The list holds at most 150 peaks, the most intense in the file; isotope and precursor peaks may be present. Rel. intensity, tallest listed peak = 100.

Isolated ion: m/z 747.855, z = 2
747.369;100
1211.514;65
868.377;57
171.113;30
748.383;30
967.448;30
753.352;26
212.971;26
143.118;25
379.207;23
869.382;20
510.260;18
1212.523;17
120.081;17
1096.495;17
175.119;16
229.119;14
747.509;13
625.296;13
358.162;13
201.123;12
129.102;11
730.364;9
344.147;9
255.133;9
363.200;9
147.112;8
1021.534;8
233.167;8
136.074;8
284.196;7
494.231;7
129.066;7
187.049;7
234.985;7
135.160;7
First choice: GLIDEVDQDFTSR
Match confidence: 99%
PTMs: none | Molecular formula: C63H99N17O25 | Calculated monoisotopic mass: 1493.6998 Da | Share of listed intensity explained: 59% | Protein match: Fibrinogen alpha chain (FGA, P02672) | Species: Bos taurus | Stretches of unproven order: G1-L2, T11-S12
Fragment assignments: F immonium (120.081), a2+ (143.118), b2+ (171.113), y1+ (175.119), internal ID-CO (201.123), internal ID (229.119), b3+ (284.196), internal DEV (344.147), internal IDE (358.162), y3+ (363.200), y4+ (510.260), y5+ (625.296), y6+ (753.352), y7+ (868.377), y7+ 13C (869.382), y8+ (967.448), y9+ (1096.495), y10+ (1211.514), y10+ 13C (1212.523)

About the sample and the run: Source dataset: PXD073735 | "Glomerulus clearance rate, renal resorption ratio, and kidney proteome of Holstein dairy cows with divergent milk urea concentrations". Sampled organism(s): Bos taurus. Digested with trypsin. Instrument used: Q Exactive HF.